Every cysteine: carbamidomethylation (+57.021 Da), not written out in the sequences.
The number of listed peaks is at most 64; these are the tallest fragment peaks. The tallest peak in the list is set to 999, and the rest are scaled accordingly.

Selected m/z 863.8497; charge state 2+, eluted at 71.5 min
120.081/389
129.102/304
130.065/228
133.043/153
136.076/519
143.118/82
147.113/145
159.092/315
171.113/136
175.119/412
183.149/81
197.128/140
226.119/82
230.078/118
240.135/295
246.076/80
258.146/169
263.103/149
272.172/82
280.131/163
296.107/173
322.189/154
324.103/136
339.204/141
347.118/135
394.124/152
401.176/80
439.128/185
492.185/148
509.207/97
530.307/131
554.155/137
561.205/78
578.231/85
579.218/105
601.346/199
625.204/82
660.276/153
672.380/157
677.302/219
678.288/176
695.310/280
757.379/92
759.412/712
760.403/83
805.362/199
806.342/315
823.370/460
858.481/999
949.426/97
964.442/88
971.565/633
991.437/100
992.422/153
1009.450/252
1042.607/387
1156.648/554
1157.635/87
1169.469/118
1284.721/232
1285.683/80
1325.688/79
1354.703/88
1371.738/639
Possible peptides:
* QNHESVQWCYDNF | very high, 99%
Share of listed intensity explained: 34%
Cleavages seen: 6 of 12
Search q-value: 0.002
Protein: ATP-dependent RNA helicase DHX15 (DHX15, O43143)
Position in protein: 636-648
Species: Homo sapiens
Cleavage: one end was not made by the enzyme
Order not fixed by the main ion series: Q1-E4, S5-V6, Y10-D11, N12-F13
Peaks accounted for: 280.131: y2, 509.207: b4, 695.310: b6, 823.370: b7, 1009.450: b8, 1169.469: b9, 263.103: y2-NH3, 492.185: b4-NH3, 578.231: b5-H2O, 579.218: b5-NH3, 677.302: b6-H2O, 678.288: b6-NH3, 805.362: b7-H2O, 806.342: b7-NH3, 991.437: b8-H2O, 992.422: b8-NH3, 439.128: int(CYD), 625.204: int(WCYD), 120.081: Imm-F, 133.043: Imm-C(cam), 136.076: Imm-Y, 159.092: Imm-W

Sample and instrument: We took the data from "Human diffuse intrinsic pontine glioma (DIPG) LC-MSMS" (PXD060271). Sample origin: Homo sapiens. Sample details: material: cells; extract: anti-Flag immunoprecipitation. Cleavage enzyme: trypsin. Peptides were fragmented with HCD and the spectra were recorded on Q Exactive HF.